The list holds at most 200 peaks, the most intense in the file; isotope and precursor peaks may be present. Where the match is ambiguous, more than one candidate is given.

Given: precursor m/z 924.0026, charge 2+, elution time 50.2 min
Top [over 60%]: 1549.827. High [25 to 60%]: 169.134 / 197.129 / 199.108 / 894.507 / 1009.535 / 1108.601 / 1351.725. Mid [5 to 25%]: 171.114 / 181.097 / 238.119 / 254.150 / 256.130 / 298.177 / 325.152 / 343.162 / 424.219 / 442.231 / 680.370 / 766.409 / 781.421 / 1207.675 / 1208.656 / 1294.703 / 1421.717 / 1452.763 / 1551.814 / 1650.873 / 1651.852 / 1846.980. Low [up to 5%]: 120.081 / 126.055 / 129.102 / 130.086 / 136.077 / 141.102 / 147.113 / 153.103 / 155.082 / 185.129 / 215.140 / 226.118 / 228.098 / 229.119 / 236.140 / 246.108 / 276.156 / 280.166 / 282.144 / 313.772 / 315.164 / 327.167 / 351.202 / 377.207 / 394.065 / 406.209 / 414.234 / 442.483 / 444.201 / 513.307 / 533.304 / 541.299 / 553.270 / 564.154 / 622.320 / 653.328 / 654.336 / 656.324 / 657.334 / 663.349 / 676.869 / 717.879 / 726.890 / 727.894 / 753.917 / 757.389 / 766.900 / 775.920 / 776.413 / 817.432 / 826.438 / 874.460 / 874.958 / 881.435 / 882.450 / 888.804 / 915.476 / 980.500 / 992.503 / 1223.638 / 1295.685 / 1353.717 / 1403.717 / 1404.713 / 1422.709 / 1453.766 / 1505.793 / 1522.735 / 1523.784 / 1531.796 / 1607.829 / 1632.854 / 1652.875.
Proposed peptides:
* VPTPTGSVVDLTFRTEK, 0.99
PTMs: none
Mass error: +3.8 ppm
Explained intensity: 78%
Neutral mass: 1845.991 Da
Order not shown by the fragments: none
Matched peaks: y1+ at 147.113 | y2+ at 276.156 | y3+ at 377.207 | y4+ at 533.304 | y5+ at 680.370 | y6+ at 781.421 | y7+ at 894.507 | y8+ at 1009.535 | y9+ at 1108.601 | y10+ at 1207.675 | y11+ at 1294.703 | y12+ at 1351.725 | y13+ at 1452.763 | y13++ at 726.890 | y14+ at 1549.827 | y15+ at 1650.873 | y16++ at 874.460 | b2+ at 197.129 | b3+ at 298.177 | y1-H2O+ at 129.102 | y1-NH3+ at 130.086 | y5-NH3+ at 663.349 | y8-NH3+ at 992.503 | y13-H2O++ at 717.879 | y14-H2O++ at 766.409 | y14-NH3++ at 766.900 | y15-H2O+ at 1632.854 | y15-NH3++ at 817.432 | b3-H2O+ at 280.166 | b7-H2O+ at 622.320 | a2+ at 169.134 | internal PT-CO at 171.114 | internal PT-H2O at 181.097 | internal PT at 199.108 | internal LT at 215.140 | internal TGS-H2O at 228.098 | internal DL at 229.119 | internal PTG-H2O at 238.119 | internal TGS at 246.108 | internal PTG at 256.130 | internal PTGS at 343.162 | internal PTGSV at 442.231 | internal PTGSVV at 541.299 | imm(F) at 120.081 | y16++ iso1 at 874.958 | y13+ iso1 at 1453.766

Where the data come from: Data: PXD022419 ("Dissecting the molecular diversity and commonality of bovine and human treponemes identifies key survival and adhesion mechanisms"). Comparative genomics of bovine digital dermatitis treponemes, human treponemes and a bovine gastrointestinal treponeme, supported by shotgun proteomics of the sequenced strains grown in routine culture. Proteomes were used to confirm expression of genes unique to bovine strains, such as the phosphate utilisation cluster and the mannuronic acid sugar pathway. Experimental condition: material: cell pellet. Protease for the digest: trypsin. MS used: Q Exactive.